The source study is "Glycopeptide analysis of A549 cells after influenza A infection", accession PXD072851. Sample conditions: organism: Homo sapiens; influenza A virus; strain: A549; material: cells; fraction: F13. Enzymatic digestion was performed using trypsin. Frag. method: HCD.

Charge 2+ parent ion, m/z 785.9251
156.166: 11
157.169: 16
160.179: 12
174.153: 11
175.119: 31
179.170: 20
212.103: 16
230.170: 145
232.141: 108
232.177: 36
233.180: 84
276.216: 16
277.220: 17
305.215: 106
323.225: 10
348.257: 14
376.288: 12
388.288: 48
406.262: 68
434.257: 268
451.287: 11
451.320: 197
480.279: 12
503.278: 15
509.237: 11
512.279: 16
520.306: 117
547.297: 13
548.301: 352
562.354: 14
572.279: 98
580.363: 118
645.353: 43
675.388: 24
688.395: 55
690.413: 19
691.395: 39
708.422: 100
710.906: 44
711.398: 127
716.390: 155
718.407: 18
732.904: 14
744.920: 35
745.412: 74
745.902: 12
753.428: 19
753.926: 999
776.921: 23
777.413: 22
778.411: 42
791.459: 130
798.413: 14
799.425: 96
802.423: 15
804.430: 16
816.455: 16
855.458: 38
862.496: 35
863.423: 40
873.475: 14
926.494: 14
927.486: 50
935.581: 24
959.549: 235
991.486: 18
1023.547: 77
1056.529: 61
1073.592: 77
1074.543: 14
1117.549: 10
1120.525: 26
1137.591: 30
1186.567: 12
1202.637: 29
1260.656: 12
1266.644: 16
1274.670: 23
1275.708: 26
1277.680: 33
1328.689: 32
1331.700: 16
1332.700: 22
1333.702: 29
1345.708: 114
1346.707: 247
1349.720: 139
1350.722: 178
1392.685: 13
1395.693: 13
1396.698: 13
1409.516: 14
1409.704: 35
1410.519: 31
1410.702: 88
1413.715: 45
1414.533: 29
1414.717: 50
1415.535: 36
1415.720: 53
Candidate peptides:
1. (tmtpro)-ENPAM(ox)QEK(tmtpro) - 99%
PTMs: a TMTpro tag on the N-terminus, oxidation on M5 and a TMTpro tag on K8
Calculated mass: 1569.8318 Da
Backbone bonds with an ion: 7 of 7
Neutral mass: 1569.836 Da
Fragment annotation: 451.320 y1, 580.363 y2, 708.422 y3, 855.458 y4, 926.494 y5, 1023.547 y6, 512.279 y6^2, 1137.591 y7, 434.257 b1, 548.301 b2, 645.353 b3, 716.390 b4, 863.423 b5, 991.486 b6, 1120.525 b7, 562.354 y2-18, 690.413 y3-18, 691.395 y3-17, 791.459 y4-64, 862.496 y5-64, 959.549 y6-64, 480.279 y6-64^2, 1073.592 y7-64, 799.425 b5-64, 927.486 b6-64, 1056.529 b7-64, 406.262 a1, 520.306 a2, 688.395 a4, 753.926 prec-64^2, 776.921 prec-18^2, 777.413 prec-17^2, 305.215 cleaved tag